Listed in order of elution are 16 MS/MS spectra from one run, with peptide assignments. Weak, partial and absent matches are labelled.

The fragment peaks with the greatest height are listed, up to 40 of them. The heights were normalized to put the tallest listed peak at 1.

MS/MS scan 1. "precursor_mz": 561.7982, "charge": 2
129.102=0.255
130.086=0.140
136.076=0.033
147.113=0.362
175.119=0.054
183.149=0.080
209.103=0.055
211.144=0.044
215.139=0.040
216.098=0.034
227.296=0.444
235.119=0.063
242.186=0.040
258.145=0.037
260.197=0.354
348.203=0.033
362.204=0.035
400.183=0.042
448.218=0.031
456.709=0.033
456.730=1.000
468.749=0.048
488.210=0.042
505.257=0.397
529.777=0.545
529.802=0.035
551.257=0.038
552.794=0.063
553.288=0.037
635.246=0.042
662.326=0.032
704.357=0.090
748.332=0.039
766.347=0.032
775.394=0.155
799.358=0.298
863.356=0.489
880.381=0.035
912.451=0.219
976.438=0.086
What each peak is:
147.113,y1 +K
362.204,y3 +SQ
704.357,y6 +NEV
775.394,y7 +A
912.451,y8 +H
456.730,y8++
505.257,y9++ +P
211.144,b2 +LP
348.203,b3 +H
662.326,b6 +ANE
129.102,y1-H2O
130.086,y1-NH3
258.145,y2-NH3
448.218,y8-NH3++
183.149,a2
552.794,prec-H2O++
553.288,prec-NH3++
209.103,int. HA
216.098,int. SQ
235.119,int. PH
Peptide call: LPHANEVSQK
Chance of being right: 99%
Chemical formula: C48H79N15O16
Monoisotopic mass: 1121.5829 Da
Precursor mass error: -1.0 ppm
Share of listed intensity explained: 53%
Specificity: one end was not made by the enzyme

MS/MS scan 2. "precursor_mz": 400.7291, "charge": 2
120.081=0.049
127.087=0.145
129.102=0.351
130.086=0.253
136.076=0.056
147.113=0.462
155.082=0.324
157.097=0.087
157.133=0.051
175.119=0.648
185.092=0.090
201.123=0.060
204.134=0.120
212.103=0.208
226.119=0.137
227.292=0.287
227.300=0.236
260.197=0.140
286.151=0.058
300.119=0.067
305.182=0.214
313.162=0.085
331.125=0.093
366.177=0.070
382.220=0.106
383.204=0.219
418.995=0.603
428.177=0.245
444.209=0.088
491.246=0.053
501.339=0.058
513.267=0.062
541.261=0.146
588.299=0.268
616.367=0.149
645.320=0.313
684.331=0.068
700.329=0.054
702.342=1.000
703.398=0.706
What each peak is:
147.113,y1 +K
260.197,y2 +L
501.339,y4 +QI
616.367,y5 +D
703.398,y6 +S
185.092,b2 +PS
300.119,b3 +D
428.177,b4 +Q
541.261,b5 +I
129.102,y1-H2O
130.086,y1-NH3
157.097,a2
513.267,a5
331.125,int. SDQ
444.209,int. SDQI
Peptide call: PSDQILK
Chance of being right: 99%
Chemical formula: C35H61N9O12
Monoisotopic mass: 799.4440 Da
Precursor mass error: -0.4 ppm
Share of listed intensity explained: 36%

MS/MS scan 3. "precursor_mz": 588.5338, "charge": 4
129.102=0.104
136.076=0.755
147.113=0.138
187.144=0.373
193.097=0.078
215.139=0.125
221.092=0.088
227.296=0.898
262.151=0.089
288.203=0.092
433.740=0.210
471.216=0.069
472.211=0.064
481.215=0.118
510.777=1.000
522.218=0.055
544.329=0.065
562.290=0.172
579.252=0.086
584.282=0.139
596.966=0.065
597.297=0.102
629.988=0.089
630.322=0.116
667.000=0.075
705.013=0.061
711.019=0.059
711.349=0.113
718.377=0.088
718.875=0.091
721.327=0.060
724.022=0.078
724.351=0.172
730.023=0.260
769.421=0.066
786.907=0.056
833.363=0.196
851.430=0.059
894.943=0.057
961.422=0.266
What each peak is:
147.113,y1 +K
718.377,y13++
786.907,y14++ +H
851.430,y15++ +E
894.943,y16++ +S
596.966,y16+++
629.988,y17+++ +V
711.019,y19+++ +N[+0.9840]Q
730.023,y20+++ +G
221.092,b2 +YG
129.102,y1-H2O
193.097,a2
584.282,prec-NH3++++
136.076,Y immonium
597.297,y16+++ isotope
630.322,y17+++ isotope
711.349,y19+++ isotope
718.875,y13++ isotope
Peptide call: YGN[+0.9840]QVSEHTLGTVHTHSAHFK
Chance of being right: 65%
Lower-ranked matches: YGNQ[+0.9840]VSEHTLGTVHTHSAHFK (20%); other (15%)

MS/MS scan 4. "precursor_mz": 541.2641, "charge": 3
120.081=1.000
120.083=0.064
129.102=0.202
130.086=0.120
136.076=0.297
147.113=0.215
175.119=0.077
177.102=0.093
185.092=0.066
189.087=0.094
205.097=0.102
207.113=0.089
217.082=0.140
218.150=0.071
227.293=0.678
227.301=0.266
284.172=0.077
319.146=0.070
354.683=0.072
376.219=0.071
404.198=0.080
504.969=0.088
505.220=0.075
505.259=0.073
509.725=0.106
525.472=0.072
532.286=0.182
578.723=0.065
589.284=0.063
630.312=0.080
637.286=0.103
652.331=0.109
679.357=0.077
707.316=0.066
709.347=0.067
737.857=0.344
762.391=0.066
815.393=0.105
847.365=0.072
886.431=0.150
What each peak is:
147.113,y1 +K
218.150,y2 +A
376.219,y4 +AS
505.259,y5 +E
652.331,y6 +F
815.393,y7 +Y
886.431,y8 +A
630.312,y11++ +HHV
709.347,y13++ +AS
737.857,y14++ +G
205.097,b2 +FG
637.286,b6
319.146,b6++
404.198,b8++ +VA
129.102,y1-H2O
130.086,y1-NH3
177.102,a2
120.081,F immonium
136.076,Y immonium
Peptide call: FGASHHVAYFEASAK
Chance of being right: 99%
Chemical formula: C75H104N20O21
Monoisotopic mass: 1620.7685 Da
Precursor mass error: +1.2 ppm
Share of listed intensity explained: 57%
Specificity: one end was not made by the enzyme

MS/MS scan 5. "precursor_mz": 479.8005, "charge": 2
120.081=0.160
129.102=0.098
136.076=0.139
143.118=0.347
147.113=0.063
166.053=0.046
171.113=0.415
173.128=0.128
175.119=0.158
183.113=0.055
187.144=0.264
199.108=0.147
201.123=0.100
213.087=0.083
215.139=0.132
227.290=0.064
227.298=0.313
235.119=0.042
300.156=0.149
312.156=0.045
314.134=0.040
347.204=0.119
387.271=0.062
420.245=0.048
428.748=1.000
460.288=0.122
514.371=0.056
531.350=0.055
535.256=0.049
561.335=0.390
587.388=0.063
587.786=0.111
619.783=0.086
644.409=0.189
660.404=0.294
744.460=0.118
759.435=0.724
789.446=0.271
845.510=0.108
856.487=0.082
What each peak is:
147.113,y1 +K
531.350,y5
744.460,y7 +NV
845.510,y8 +T
215.139,b2 +IT
129.102,y1-H2O
312.156,b3-NH3
187.144,a2
Peptide call: ITNVSAIIK
Chance of being right: 80%
Lower-ranked matches: other (20%)

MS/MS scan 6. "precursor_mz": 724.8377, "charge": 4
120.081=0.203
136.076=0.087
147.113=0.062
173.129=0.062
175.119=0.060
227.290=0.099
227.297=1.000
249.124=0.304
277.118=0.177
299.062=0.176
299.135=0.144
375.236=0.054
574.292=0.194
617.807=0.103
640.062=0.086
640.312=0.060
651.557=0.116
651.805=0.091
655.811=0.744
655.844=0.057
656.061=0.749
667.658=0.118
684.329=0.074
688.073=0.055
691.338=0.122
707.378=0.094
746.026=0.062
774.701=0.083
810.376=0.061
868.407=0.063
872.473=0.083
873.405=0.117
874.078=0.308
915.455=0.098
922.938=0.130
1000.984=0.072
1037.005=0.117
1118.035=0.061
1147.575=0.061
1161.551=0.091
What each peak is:
175.119,y1 +R
375.236,y3 +SL
684.329,y11++
873.405,y14++ +QYS
922.938,y15++ +V
1000.984,y17++ +GV
667.658,y17+++
691.338,y18+++ +A
1118.035,y19++ +Y
1161.551,y20++ +S
774.701,y20+++
874.078,y23+++ +P[+15.9949]GQ
655.811,y23++++
688.073,y24++++ +E
277.118,b2 +FE
249.124,a2
299.135,int. P[+15.9949]GQ
120.081,F immonium
136.076,Y immonium
656.061,y23++++ isotope
Peptide call: FEP[+15.9949]GQSYAGVVQYSHSQM[+15.9949]QEHVSLR
Chance of being right: 35%
Lower-ranked matches: other (65%)

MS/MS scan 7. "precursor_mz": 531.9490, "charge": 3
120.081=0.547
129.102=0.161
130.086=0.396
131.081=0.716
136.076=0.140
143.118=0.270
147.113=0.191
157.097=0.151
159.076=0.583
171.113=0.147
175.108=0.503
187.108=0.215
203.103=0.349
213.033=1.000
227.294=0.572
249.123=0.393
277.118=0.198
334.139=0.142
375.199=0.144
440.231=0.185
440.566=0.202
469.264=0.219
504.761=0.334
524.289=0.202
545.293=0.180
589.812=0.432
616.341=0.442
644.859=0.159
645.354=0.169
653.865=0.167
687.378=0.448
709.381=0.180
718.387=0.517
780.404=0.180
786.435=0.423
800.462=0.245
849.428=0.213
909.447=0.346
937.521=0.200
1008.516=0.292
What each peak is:
375.199,y3 +AER
616.341,y6 +GAI
687.378,y7 +A
800.462,y8 +L
937.521,y9 +H
469.264,y9++
653.865,y12++ +QIQ
718.387,y13++ +E
159.076,b2 +SA
524.289,y10-H2O++
644.859,y12-H2O++
645.354,y12-NH3++
709.381,y13-H2O++
131.081,a2
Peptide call: SAEQIQHLAGAIAER
Chance of being right: 99%
Chemical formula: C67H112N22O23
Monoisotopic mass: 1592.8271 Da
Precursor mass error: -1.2 ppm
Share of listed intensity explained: 35%
Specificity: one end was not made by the enzyme

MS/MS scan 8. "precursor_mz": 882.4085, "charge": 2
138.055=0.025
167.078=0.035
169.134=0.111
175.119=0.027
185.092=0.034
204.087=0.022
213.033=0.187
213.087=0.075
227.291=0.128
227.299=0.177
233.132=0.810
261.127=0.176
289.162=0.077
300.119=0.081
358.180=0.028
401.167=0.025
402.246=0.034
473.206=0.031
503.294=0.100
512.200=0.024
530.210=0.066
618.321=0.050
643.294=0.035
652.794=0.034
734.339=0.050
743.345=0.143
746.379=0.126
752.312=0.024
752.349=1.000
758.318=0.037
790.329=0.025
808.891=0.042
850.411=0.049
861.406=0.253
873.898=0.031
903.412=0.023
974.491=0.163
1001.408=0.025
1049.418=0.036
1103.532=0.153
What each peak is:
175.119,y1 +R
289.162,y2 +N
402.246,y3 +I
503.294,y4 +T
618.321,y5 +D
746.379,y6 +Q
861.406,y7 +D
974.491,y8 +I
1103.532,y9 +E
752.349,y13++
808.891,y14++ +L
261.127,b2 +M[+15.9949]L
358.180,b3 +P
473.206,b4 +D
790.329,b7 +STE
903.412,b8 +I
743.345,y13-H2O++
233.132,a2
850.411,prec-CH4SO++
873.898,prec-NH3++
185.092,int. PD-CO
213.087,int. PD
300.119,int. PDS
401.167,int. PDST
530.210,int. PDSTE
643.294,int. PDSTEI
Peptide call: M[+15.9949]LPDSTEIDQDTINR
Chance of being right: 99%
Chemical formula: C71H118N20O30S
Monoisotopic mass: 1762.8043 Da
Precursor mass error: -1.1 ppm
Share of listed intensity explained: 80%
Specificity: one end was not made by the enzyme

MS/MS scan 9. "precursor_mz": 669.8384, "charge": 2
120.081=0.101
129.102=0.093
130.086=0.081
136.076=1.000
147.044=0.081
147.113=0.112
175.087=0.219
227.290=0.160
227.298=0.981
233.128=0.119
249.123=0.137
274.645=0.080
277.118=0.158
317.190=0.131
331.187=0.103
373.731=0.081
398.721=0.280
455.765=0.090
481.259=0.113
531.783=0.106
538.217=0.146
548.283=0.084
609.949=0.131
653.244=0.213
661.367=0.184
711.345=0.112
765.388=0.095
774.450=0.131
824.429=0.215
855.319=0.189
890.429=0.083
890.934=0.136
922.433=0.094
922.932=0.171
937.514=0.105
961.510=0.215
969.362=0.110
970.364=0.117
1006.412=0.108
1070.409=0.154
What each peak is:
765.388,y6
961.510,y8 +PV
481.259,y8++
531.783,y9++ +T
277.118,b2 +FE
548.283,y4-NH3
249.123,a2
120.081,F immonium
136.076,Y immonium
Peptide call: FETPVEAQYVR
Chance of being right: 65%
Lower-ranked matches: other (35%)

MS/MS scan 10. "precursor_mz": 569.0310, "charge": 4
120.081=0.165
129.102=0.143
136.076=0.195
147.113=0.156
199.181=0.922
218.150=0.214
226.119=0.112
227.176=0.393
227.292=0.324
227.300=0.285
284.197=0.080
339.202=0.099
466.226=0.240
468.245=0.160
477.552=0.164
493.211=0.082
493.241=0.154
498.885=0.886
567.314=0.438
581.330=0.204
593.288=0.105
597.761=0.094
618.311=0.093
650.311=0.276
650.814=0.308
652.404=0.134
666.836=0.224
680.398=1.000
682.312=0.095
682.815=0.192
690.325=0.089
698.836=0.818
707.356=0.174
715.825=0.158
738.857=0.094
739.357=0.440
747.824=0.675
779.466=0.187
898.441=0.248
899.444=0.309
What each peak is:
147.113,y1 +K
747.824,y12++
498.885,y12+++
650.311,y16+++
567.314,b5
680.398,b6 +I
779.466,b7 +V
129.102,y1-H2O
899.444,y7-NH3
593.288,y10-H3PO4++
698.836,y12-H3PO4++
715.825,y12-CH4SO++
652.404,a6
226.119,int. PQ
339.202,int. PQL
468.245,int. PQLE
581.330,int. PQLEI
Peptide call: VPQLEIVPNS[+79.9663]AEERLHSM[+15.9949]K
Chance of being right: 45%
Lower-ranked matches: VPQLEIVPNSAEERLHS[+79.9663]M[+15.9949]K (40%); other (15%)

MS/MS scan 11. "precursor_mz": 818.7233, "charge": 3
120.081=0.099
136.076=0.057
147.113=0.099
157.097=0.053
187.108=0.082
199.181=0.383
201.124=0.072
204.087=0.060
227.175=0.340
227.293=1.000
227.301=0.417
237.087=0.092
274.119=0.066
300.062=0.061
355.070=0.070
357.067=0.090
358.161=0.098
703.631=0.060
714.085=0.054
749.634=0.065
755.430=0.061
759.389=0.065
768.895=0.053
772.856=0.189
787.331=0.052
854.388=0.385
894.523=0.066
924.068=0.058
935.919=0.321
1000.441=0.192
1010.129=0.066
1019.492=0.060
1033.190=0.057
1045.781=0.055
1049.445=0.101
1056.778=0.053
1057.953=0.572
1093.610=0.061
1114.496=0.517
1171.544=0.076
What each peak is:
759.389,y7
772.856,y14++
854.388,y15++ +Y
935.919,y16++ +Y
1000.441,y17++ +E
1057.953,y18++ +D
1114.496,y19++ +I
227.175,b2 +LL
1049.445,y18-NH3++
199.181,a2
358.161,int. IDE
136.076,Y immonium
Peptide call: LLIDEYYNEEGLQN[+0.9840]GEGQRGR
Chance of being right: 75%
Lower-ranked matches: LLIDEYYN[+0.9840]EEGLQNGEGQRGR (5%); other (20%)

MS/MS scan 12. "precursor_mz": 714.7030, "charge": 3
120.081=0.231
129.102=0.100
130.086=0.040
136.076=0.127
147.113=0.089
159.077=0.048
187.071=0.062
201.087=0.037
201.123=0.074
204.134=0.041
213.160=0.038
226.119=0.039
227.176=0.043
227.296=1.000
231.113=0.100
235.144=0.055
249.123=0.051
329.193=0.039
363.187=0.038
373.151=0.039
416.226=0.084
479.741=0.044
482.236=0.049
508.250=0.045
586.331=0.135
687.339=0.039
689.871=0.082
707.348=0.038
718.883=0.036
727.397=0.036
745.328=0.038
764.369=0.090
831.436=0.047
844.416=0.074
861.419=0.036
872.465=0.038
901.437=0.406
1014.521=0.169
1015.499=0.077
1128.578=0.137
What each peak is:
329.193,y3 +GPR
416.226,y4 +S
586.331,y6 +GI
844.416,y8 +EQ[+0.9840]
901.437,y9 +G
1014.521,y10 +I
689.871,y14++
482.236,b6
707.348,b9 +GPA
764.369,b10 +G
861.419,b11 +P
1015.499,b13 +PG
1128.578,b14 +L
226.119,int. GPA
Peptide call: GAQGPAGPAGPPGLIGEQ[+0.9840]GISGPR
Chance of being right: 90%
Chemical formula: C92H148N28O31
Monoisotopic mass: 2141.0865 Da
Precursor mass error: +0.3 ppm
Share of listed intensity explained: 36%

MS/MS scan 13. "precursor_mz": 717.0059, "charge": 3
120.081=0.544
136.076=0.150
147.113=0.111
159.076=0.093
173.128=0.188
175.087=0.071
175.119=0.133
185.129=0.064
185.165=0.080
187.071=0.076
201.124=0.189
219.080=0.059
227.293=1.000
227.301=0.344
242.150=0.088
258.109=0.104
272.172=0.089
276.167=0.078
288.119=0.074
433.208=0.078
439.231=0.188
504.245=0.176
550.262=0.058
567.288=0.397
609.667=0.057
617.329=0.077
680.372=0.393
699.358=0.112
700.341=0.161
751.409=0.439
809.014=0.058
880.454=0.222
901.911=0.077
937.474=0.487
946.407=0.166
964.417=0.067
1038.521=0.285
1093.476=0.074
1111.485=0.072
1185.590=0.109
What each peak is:
175.119,y1 +R
276.167,y2 +T
439.231,y3 +Y
567.288,y4 +Q
680.372,y5 +L
751.409,y6 +A
880.454,y7 +E
937.474,y8 +G
1038.521,y9 +T
1185.590,y10 +F
201.124,b2 +SL
964.417,b9
1111.485,b10 +F
550.262,y4-NH3
901.911,y16-H2O++
946.407,b9-H2O
1093.476,b10-H2O
173.128,a2
159.076,int. GT
185.129,int. AL
187.071,int. GE
242.150,int. LQ
258.109,int. GEA
288.119,int. TGE
120.081,F immonium
136.076,Y immonium
Peptide call: SLQWM[+31.9898]AGGTFTGEALQYTR
Chance of being right: 50%
Lower-ranked matches: SLQW[+31.9898]MAGGTFTGEALQYTR (35%); other (15%)

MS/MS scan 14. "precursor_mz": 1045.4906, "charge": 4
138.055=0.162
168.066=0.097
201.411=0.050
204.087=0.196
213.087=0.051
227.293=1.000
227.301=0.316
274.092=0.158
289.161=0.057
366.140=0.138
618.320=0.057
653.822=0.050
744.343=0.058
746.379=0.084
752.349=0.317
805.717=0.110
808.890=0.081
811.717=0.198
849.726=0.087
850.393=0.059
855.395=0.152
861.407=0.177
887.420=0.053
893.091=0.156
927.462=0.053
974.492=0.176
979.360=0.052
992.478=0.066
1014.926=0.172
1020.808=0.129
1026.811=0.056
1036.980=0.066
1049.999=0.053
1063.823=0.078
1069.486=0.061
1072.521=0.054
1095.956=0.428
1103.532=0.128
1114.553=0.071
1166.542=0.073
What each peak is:
289.161,y2 +NR
618.320,y5 +DTI
746.379,y6 +Q
861.407,y7 +D
974.492,y8 +I
1103.532,y9 +E
752.349,y13++
808.890,y14++ +L
1072.521,b10
653.822,b12++ +PH
Peptide call: EQ[+0.9840]GLRDIASTPHELYRNDYATMLPDSTEIDQDTINR
Chance of being right: 75%
Lower-ranked matches: other (25%)

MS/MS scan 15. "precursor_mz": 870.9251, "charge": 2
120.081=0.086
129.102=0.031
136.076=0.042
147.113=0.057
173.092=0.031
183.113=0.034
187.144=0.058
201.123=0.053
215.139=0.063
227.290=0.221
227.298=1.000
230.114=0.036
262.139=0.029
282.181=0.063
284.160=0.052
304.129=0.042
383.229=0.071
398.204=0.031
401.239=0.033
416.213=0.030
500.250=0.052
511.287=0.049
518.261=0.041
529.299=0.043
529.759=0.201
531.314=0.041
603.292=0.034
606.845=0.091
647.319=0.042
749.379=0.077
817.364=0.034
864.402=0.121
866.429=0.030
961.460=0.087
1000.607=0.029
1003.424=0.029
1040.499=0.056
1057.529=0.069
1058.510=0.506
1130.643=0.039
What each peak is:
749.379,y7
864.402,y8 +N[+0.9840]
961.460,y9 +P
1058.510,y10 +P
529.759,y10++
603.292,y11++ +F
215.139,b2 +TL
1040.499,y10-H2O
284.160,b3-H2O
518.261,b5-H2O
187.144,a2
120.081,F immonium
Peptide call: TLSFSFPPN[+0.9840]TVTGSER
Chance of being right: 90%
Chemical formula: C77H117N19O27
Monoisotopic mass: 1739.8366 Da
Precursor mass error: -0.6 ppm
Share of listed intensity explained: 37%

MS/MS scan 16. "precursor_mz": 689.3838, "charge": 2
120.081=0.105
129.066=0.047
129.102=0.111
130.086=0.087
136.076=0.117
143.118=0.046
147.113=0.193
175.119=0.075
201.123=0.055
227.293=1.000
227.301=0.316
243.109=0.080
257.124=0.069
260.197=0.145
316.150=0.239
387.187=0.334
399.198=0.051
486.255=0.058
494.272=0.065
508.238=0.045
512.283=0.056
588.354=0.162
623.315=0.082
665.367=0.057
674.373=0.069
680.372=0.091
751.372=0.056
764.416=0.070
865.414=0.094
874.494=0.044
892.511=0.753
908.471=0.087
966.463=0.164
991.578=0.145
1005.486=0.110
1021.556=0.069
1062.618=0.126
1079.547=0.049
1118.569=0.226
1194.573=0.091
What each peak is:
147.113,y1 +K
260.197,y2 +L
892.511,y8
991.578,y9 +V
1062.618,y10 +A
588.354,y11++ +L
316.150,b3 +SDL
387.187,b4 +A
486.255,b5 +V
1005.486,b10
1118.569,b11 +L
129.102,y1-H2O
130.086,y1-NH3
874.494,y8-H2O
680.372,prec-H2O++
Peptide call: SDLAVPSELALLK with a sodium ion in place of a proton (+21.982 Da) (unlocalised)
Chance of being right: 90%

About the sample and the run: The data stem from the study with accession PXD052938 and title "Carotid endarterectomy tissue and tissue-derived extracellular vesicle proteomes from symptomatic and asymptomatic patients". Organism(s): Homo sapiens. Digest: trypsin. The mass spectrometer used was Orbitrap Exploris 480, with HCD as the fragmentation method.